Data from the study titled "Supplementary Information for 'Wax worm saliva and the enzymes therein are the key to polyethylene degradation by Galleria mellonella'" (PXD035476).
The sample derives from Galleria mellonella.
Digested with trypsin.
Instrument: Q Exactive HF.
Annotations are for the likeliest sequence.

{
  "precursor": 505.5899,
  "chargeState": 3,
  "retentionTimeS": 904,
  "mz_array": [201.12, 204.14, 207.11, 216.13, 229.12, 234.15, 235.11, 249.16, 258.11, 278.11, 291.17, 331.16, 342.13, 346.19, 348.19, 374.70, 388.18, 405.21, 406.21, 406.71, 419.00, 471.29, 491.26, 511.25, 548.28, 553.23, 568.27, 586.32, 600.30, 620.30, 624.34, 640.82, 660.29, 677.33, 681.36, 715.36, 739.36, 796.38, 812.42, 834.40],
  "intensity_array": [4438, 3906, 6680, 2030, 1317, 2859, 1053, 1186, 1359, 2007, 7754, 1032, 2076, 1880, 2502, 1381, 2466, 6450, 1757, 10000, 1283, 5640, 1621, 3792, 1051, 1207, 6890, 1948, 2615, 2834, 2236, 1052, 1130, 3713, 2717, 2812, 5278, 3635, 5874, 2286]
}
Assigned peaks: 234.15 = y2 +SK; 348.19 = y3 +N; 511.25 = y4 +Y; 624.34 = y5 +L; 739.36 = y6 +D; 640.82 = y10^2+; 235.11 = b2 +AY; 548.28 = b4 +K[Carbamidomethyl]Q; 677.33 = b5 +E; 216.13 = y2-18; 331.16 = y3-17; 660.29 = b5-17; 207.11 = a2
Interpretation: AYK[Carbamidomethyl]QEVDLYNSK (outside chance, 35%); AYKQEVDLYNSK[Carbamidomethyl] (outside chance, 15%); AYKQE[Carbamidomethyl]VDLYNSK (outside chance, 10%); [Carbamidomethyl]-AYKQEVDLYNSK (outside chance, 5%)
Precursor neutral mass: 1513.748 Da